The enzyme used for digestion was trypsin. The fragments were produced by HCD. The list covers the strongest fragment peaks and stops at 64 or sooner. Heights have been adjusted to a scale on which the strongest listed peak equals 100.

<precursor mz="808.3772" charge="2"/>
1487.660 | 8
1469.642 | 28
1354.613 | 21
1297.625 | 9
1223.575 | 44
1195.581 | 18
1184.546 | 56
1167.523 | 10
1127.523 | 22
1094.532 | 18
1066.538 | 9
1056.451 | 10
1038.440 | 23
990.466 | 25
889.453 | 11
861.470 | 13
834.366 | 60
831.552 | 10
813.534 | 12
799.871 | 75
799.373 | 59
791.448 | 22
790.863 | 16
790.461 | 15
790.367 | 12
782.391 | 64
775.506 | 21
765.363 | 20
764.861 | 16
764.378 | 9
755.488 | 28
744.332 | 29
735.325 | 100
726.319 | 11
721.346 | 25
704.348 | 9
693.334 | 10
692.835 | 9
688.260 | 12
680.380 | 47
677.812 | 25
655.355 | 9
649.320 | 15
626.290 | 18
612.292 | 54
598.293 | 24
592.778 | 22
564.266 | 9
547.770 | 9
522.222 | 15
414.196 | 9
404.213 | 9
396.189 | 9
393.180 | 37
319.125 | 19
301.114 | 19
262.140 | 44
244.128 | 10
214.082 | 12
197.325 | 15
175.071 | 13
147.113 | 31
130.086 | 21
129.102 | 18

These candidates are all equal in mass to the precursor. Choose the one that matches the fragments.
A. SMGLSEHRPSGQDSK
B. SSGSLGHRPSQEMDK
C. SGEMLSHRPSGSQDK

Choice B, SSGSLGHRPSQEMDK.

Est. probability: 99%
Interpreted peaks: 129.102: y(1)-H2O+, 130.086: y(1)-NH3+, 147.113: y(1)+, 175.071: b(2)+, 214.082: b(3)-H2O+, 244.128: y(2)-H2O+, 262.140: y(2)+, 301.114: b(4)-H2O+, 319.125: b(4)+, 393.180: y(3)+, 414.196: b(5)-H2O+, 522.222: y(4)+, 547.770: b(11)++, 564.266: y(9)++, 592.778: y(10)++, 598.293: a(7)+, 612.292: b(12)++, 626.290: b(7)+, 649.320: y(11)++, 677.812: b(13)++, 688.260: int(PSQEMD), 692.835: y(12)++, 693.334: y(12)++ isotope, 721.346: y(13)++, 726.319: b(14)-H2O++, 735.325: b(14)++, 764.378: b(8)-H2O+, 764.861: y(14)++, 765.363: b(8)-NH3+, 782.391: b(8)+, 799.373: prec-H2O++, 799.871: prec-NH3++, 834.366: y(7)+, 990.466: y(8)+, 1066.538: a(11)+, 1094.532: b(11)+, 1127.523: y(9)+, 1167.523: y(10)-NH3+, 1184.546: y(10)+, 1195.581: a(12)+, 1223.575: b(12)+, 1297.625: y(11)+, 1354.613: b(13)+, 1469.642: b(14)+